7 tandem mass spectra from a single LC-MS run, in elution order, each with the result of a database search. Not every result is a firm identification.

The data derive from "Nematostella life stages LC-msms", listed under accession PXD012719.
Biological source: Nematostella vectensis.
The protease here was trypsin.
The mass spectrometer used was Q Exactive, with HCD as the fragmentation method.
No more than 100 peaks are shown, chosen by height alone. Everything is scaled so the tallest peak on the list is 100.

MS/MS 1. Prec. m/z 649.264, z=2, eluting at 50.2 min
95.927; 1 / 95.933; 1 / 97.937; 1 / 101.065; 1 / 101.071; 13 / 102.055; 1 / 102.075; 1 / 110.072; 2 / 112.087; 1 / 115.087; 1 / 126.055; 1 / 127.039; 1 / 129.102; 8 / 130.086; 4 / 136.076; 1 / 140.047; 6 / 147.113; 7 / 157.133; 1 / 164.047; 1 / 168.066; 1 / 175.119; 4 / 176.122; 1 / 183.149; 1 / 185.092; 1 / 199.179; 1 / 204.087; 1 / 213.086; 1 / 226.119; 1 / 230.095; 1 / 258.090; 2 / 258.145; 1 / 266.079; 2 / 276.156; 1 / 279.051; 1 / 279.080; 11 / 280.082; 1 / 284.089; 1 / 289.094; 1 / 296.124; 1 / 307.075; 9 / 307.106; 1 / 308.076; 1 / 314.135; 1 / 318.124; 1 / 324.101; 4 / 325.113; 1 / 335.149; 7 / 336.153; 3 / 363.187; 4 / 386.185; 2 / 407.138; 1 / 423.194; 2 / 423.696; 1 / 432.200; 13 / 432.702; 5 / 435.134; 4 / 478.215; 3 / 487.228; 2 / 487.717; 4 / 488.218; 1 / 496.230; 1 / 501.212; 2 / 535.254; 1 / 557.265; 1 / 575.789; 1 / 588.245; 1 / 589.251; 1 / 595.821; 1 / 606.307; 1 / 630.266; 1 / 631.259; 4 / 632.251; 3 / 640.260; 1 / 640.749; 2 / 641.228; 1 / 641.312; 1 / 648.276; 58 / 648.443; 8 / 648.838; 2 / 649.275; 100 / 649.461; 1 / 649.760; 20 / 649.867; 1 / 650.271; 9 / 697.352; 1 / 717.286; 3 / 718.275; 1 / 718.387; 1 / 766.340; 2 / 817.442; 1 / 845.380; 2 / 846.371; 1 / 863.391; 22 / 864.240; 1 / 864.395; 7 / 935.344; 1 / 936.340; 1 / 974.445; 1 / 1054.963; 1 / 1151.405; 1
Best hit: C[Pyro-carbamidomethyl]YQPC[Carbamidomethyl]KDSEK
Probability correct: 75%
Assigned peaks:
mz,ion
863.391,y7+
101.071,immonium Q
432.200,y7++
279.080,a2+
307.075,b2+
129.102,y1-H2O+
864.395,y7+ isotope
147.113,y1+
432.702,y7++ isotope
130.086,y1-NH3+
363.187,y3+
435.134,b3+
487.717,y8-NH3++
717.286,PC[Carbamidomethyl]KDSE internal
478.215,y4+
845.380,y7-H2O+
258.090,PC[Carbamidomethyl] internal
640.749,p-NH3++
766.340,y6+
423.194,y7-H2O++
487.228,y8-H2O++
501.212,PC[Carbamidomethyl]KD internal
386.185,PC[Carbamidomethyl]K internal
935.344,b7+
488.218,y8-NH3++ isotope
588.245,PC[Carbamidomethyl]KDS internal
606.307,y5+
102.055,immonium E
846.371,y7-NH3+
280.082,a2+ isotope
258.145,y2-H2O+
136.076,immonium Y
308.076,b2+ isotope
936.340,b7+ isotope
640.260,p-H2O++
276.156,y2+
1151.405,b9+
226.119,QP internal
230.095,PC[Carbamidomethyl]-CO internal
496.230,y8++
589.251,PC[Carbamidomethyl]KDS internal isotope
102.075,immonium Q isotope
423.696,y7-H2O++ isotope
407.138,a3+

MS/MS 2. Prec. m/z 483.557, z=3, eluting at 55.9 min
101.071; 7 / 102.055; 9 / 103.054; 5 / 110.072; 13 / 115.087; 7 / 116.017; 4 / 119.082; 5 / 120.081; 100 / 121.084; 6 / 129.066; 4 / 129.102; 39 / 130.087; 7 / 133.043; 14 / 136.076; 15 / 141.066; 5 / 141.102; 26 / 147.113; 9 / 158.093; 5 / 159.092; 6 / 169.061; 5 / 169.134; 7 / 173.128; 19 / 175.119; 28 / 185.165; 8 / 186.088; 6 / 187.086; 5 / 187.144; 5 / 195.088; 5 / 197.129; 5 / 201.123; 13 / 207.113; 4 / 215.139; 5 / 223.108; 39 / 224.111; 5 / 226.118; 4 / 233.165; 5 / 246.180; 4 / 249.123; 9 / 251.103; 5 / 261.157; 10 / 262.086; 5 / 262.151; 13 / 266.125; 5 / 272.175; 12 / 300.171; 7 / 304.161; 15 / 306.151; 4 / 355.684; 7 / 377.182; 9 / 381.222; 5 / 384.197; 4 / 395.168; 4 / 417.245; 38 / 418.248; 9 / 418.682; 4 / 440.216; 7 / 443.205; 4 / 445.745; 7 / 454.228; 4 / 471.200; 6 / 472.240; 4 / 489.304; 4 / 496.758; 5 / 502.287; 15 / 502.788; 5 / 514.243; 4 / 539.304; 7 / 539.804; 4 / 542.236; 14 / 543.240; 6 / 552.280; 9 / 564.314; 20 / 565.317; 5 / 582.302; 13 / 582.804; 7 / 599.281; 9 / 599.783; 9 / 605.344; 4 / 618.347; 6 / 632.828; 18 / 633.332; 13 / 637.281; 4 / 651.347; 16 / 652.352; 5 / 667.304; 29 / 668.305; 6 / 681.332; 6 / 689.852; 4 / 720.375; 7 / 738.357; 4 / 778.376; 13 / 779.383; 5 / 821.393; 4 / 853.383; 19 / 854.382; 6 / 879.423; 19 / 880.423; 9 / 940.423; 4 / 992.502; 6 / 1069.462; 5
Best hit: SYKEEC[Carbamidomethyl]SFLER selected as M+1
Probability correct: 99%
Cleavages seen: 9 of 10; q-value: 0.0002
Assigned peaks:
mz,ion
120.081,immonium F
223.108,a2+
417.245,y3+
175.119,y1+
564.314,y4+
651.347,y5+
136.076,immonium Y
304.161,y2+
133.043,immonium C(cam)
418.248,y3+ isotope
102.055,immonium E
599.783,y9++ isotope
599.281,y9++
121.084,immonium F isotope
251.103,b2+
652.352,y5+ isotope
158.093,y1-NH3+
565.317,y4+ isotope
1069.462,y8+
224.111,a2+ isotope
637.281,b5+
940.423,y7+

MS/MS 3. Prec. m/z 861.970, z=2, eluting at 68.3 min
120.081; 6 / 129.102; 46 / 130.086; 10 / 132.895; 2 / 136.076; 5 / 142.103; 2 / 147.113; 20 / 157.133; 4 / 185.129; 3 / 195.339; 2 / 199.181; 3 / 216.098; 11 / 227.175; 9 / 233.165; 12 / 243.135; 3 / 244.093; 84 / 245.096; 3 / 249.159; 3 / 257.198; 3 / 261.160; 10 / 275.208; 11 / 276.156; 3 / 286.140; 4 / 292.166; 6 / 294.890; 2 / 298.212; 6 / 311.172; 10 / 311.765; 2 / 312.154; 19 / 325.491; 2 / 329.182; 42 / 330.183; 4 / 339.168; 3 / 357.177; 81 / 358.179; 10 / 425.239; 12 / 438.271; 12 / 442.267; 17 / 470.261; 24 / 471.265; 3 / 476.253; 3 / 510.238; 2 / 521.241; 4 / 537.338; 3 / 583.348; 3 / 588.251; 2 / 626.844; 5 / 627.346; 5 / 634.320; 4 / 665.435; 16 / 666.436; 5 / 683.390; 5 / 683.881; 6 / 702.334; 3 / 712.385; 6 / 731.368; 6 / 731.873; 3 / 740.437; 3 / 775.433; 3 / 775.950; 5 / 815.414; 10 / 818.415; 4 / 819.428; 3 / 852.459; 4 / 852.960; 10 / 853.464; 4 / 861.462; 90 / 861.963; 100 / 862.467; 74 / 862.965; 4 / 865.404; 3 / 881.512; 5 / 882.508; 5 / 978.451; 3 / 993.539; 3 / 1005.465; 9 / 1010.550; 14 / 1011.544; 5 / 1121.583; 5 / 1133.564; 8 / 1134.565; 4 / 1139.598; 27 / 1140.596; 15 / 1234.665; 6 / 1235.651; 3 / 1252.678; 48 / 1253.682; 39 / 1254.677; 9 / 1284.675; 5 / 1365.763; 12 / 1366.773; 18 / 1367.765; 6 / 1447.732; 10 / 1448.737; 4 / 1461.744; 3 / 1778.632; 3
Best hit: GDALILEETDKVYKK selected as M+1
Probability correct: 99%
Cleavages seen: 11 of 14; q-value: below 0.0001
Assigned peaks:
mz,ion
244.093,b3+
357.177,b4+
1252.678,y10+
129.102,y1-H2O+
329.182,a4+
1253.682,y10+ isotope
1139.598,y9+
470.261,b5+
147.113,y1+
1366.773,y11+ isotope
442.267,a5+
665.435,y5+
1140.596,y9+ isotope
1010.550,y8+
1365.763,y11+
438.271,y3+
275.208,y2+
216.098,a3+
358.179,b4+ isotope
130.086,y1-NH3+
852.960,p-NH3++
1447.732,b13+
1254.677,y10+ 2nd isotope
227.175,LI internal
298.212,ALI internal
1367.765,y11+ 2nd isotope
292.166,YK internal
1234.665,y10-H2O+
712.385,b7+
136.076,immonium Y
627.346,y10++ isotope
882.508,y7+ isotope
1284.675,b12+
1121.583,y9-H2O+
683.390,y11++
666.436,y5+ isotope
626.844,y10++
881.512,y7+
330.183,a4+ isotope
852.459,p-H2O++
157.133,AL-CO internal
634.320,b12-NH3++
853.464,p-NH3++ isotope
1448.737,b13+ isotope
583.348,b6+
245.096,b3+ isotope
471.265,b5+ isotope
1235.651,y10-NH3+
185.129,AL internal
537.338,y4+
339.168,b4-H2O+
199.181,LI-CO internal
243.135,LE internal
257.198,y2-H2O+

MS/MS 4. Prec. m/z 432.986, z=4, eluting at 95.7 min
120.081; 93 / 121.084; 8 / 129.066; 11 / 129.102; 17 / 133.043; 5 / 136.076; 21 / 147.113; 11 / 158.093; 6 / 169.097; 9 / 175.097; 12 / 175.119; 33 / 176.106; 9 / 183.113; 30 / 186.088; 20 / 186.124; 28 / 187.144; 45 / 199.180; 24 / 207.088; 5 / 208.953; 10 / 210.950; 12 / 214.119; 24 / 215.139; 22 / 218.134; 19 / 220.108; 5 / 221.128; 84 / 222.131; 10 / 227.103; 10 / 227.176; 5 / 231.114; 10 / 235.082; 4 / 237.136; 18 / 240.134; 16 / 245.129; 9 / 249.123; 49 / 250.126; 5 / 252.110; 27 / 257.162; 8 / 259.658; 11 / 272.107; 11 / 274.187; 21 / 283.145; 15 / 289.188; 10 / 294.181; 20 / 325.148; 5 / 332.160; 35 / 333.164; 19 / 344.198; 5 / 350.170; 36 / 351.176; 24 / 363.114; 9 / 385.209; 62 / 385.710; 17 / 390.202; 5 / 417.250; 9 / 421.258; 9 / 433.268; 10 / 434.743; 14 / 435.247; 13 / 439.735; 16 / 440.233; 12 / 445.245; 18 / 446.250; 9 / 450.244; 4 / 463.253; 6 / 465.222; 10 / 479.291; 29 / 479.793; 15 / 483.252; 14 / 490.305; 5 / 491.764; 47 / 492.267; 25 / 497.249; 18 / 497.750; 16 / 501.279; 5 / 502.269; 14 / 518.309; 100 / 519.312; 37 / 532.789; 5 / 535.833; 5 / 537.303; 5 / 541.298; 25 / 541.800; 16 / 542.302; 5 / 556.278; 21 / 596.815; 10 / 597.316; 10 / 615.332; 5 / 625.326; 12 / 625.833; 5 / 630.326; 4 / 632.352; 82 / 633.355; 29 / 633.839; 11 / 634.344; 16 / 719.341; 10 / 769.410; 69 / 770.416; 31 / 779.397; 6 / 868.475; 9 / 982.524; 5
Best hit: TFTLGQVNVHNPFVR
Probability correct: 99%
Cleavages seen: 12 of 14; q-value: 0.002; Termini: one end was not made by the enzyme
Assigned peaks:
mz,ion
518.309,y4+
120.081,immonium F
221.128,a2+
632.352,y5+
769.410,y6+
385.209,y6++
249.123,b2+
491.764,y8++
187.144,TL-CO internal
519.312,y4+ isotope
350.170,b3+
332.160,b3-H2O+
175.119,y1+
770.416,y6+ isotope
633.355,y5+ isotope
186.124,VN-CO internal
252.110,HN internal
492.267,y8++ isotope
541.298,y9++
214.119,VN internal
351.176,NVH internal
215.139,TL internal
274.187,y2+
186.088,GQ internal
445.245,b4-H2O+
237.136,VH internal
385.710,y6++ isotope
634.344,y11++ isotope
541.800,y9++ isotope
502.269,b5-H2O+
434.743,y7++
483.252,y8-NH3++
435.247,y7++ isotope
625.326,y11-NH3++
259.658,y4++
633.839,y11++
596.815,y10-NH3++
222.131,a2+ isotope
465.222,NVHN internal
231.114,b2-H2O+
597.316,y10-NH3++ isotope
868.475,y7+
245.129,PF internal
421.258,y3+
446.250,b4-H2O+ isotope
257.162,y2-NH3+
121.084,immonium F isotope
158.093,y1-NH3+
463.253,b4+
250.126,b2+ isotope
982.524,y8+
625.833,y11-NH3++ isotope
542.302,y9++ 2nd isotope
501.279,y4-NH3+
532.789,y9-NH3++
344.198,PFV internal
450.244,VNVH internal
630.326,b6-H2O+

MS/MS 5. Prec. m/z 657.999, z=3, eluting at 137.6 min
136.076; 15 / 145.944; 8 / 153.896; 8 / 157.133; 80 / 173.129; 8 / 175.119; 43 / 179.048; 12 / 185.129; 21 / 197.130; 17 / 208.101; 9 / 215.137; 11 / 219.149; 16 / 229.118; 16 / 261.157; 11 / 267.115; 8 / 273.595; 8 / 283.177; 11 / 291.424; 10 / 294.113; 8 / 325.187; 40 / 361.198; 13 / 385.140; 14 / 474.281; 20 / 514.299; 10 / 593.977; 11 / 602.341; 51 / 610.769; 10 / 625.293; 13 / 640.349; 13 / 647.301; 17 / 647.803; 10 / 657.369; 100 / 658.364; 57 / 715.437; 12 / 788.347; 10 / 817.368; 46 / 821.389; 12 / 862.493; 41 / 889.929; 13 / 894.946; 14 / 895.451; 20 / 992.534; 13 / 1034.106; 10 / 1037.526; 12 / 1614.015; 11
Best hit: ALTC[Carbamidomethyl]GFSSGVEFLQLWR selected as M+1
Probability correct: 90%
Cleavages seen: 6 of 16; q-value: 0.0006
Assigned peaks:
mz,ion
157.133,a2+
602.341,y4+
175.119,y1+
862.493,y6+
185.129,b2+
474.281,y3+
361.198,y2+

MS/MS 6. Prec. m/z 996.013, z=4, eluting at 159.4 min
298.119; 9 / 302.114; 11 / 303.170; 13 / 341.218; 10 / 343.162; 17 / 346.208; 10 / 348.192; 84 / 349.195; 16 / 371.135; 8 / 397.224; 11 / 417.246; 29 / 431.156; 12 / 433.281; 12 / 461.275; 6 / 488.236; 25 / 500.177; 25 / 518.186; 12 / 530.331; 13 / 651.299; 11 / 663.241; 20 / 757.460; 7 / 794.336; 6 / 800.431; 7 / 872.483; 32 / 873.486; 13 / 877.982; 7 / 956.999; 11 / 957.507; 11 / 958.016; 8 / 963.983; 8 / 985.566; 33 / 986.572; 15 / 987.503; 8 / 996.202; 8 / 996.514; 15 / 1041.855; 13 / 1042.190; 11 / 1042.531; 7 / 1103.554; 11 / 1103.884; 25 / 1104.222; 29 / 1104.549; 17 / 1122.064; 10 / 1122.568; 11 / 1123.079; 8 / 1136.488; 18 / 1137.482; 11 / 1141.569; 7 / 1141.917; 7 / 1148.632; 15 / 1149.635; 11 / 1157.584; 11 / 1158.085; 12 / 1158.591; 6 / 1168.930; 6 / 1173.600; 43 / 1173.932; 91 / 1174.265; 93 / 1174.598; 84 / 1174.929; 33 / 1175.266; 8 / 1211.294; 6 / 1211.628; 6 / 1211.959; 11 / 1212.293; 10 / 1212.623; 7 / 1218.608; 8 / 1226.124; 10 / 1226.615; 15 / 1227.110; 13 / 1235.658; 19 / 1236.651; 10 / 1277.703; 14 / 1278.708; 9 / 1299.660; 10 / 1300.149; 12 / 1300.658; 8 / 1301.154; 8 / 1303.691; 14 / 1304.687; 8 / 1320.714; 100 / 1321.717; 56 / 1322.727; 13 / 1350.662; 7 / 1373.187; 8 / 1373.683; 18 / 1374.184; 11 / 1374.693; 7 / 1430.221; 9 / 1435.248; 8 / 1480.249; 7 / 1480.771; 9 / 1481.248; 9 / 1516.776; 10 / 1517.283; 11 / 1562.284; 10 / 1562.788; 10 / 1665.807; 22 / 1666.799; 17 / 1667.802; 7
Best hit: YALLPLWYTLFFHASQDGTPIIRPLWVEYPEDK selected as M+2
Probability correct: 99%
Cleavages seen: 13 of 32; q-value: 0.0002
Assigned peaks:
mz,ion
1174.265,y29+++ 2nd isotope
1173.932,y29+++ isotope
348.192,b3+
1174.598,y29+++ 3rd isotope
1173.600,y29+++
1104.222,y27+++ 2nd isotope
488.236,y4+
1103.884,y27+++ isotope
1373.683,y23++ isotope
1104.549,y27+++ 3rd isotope
349.195,b3+ isotope
1158.085,y20++ isotope
433.281,a4+
1103.554,y27+++
397.224,PLW internal
1374.184,y23++ 2nd isotope
1122.568,y19++ isotope
1211.959,y30+++ 2nd isotope
957.507,y16++ isotope
956.999,y16++
651.299,y5+
1157.584,y20++
1299.660,y22++
1212.293,y30+++ 3rd isotope
1122.064,y19++
1226.124,y21++
1373.187,y23++
958.016,y16++ 2nd isotope
1123.079,y19++ 2nd isotope
1374.693,y23++ 3rd isotope
877.982,y14++
1480.249,y25++
1211.628,y30+++ isotope
1158.591,y20++ 2nd isotope
461.275,b4+
1211.294,y30+++

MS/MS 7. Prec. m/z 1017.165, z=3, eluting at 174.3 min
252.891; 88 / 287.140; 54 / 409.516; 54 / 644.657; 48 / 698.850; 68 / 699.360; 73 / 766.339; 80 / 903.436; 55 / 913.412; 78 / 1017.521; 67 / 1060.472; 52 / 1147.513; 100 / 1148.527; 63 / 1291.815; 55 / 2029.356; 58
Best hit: TVFVNNLDPEITAEMLLSFFSSC[Carbamidomethyl]GDIK selected as M+2
Probability correct: 55%
Assigned peaks:
mz,ion
1147.513,y10+
766.339,y7+
913.412,y8+
903.436,y16++
1060.472,y9+